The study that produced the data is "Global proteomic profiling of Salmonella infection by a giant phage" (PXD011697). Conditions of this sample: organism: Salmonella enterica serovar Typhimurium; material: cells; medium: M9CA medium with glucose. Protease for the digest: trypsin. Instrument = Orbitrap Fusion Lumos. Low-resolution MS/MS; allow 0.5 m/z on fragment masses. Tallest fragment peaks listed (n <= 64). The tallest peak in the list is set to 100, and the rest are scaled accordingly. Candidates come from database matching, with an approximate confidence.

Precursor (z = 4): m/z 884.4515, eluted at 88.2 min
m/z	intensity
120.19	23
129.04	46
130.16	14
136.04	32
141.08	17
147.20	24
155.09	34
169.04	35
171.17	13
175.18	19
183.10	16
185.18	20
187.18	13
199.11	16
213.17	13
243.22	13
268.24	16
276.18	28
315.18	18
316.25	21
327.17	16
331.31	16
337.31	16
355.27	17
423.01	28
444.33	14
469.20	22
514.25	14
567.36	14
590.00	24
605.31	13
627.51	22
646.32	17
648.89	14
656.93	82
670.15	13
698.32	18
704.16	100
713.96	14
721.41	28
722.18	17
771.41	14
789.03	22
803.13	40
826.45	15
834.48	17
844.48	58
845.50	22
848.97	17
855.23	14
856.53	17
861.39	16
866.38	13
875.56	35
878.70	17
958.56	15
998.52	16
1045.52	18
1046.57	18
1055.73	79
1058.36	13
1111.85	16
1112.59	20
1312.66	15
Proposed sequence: [+26.0157]-AAFKPTYDRLDHYYLNDIPGLSNPTSEVLAK - fair
Measured neutral mass: 3533.777 Da
Peak annotations: F immonium (120.19) | y1-H2O (129.04) | Y immonium (136.04) | a2 (141.08) | y1 (147.20) | b2 (169.04) | b3 (316.25) | y3 (331.31) | y8++ (423.01) | b4 (444.33) | y6 (646.32) | y13++ (656.93) | b17+++ (704.16) | b12++ (721.41) | y15++ (771.41) | b13++ (803.13) | y8-H2O (826.45) | y8 (844.48) | y8 isotope (845.50) | y17-H2O++ or b14-H2O++ (875.56) | y9 (958.56) | y10 (1045.52) | b17++ (1055.73) | y13 (1312.66)